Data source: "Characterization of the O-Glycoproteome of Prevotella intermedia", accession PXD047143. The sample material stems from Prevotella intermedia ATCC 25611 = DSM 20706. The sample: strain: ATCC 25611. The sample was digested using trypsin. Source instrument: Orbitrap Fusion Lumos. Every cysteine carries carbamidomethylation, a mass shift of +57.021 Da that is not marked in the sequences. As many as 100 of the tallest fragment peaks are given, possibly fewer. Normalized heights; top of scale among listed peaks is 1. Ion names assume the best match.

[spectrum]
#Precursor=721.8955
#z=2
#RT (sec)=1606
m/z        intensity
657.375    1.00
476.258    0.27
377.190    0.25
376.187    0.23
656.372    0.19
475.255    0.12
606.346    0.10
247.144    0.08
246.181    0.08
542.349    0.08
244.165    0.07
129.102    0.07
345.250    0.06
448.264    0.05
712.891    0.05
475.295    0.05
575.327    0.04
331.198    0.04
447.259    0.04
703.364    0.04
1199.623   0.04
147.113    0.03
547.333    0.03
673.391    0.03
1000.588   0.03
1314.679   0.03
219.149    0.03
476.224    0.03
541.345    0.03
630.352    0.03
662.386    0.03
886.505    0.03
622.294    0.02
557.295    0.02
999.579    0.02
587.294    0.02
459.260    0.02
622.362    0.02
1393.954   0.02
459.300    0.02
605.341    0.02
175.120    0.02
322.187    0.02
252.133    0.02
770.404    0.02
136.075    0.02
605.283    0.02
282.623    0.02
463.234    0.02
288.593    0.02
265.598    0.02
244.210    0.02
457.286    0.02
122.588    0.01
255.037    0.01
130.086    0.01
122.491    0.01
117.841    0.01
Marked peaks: 147.113 -> y1 +K; 244.165 -> y2 +P; 331.198 -> y3 +S; 459.260 -> y4 +Q; 673.391 -> y6 +TI; 886.505 -> y8 +NV; 999.579 -> y9 +L; 1314.679 -> y12 +GEE; 557.295 -> b5; 770.404 -> b7 +NV; 1199.623 -> b11; 129.102 -> y1-H2O; 130.086 -> y1-NH3; 656.372 -> y6-NH3; 377.190 -> b7-NH3²⁺; 712.891 -> precursor-H2O²⁺
Sequence: KGEELNVTIQSPK (very high, 99%)
PTMs: none; Formula: C62H107N17O22; Theoretical neutral mass: 1441.7777 Da; Precursor mass error: -0.8 ppm; Share of listed intensity explained: 25%; Cleavages seen: 8 of 12; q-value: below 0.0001; Order taken from the database: G2-E4, N6-V7, T8-I9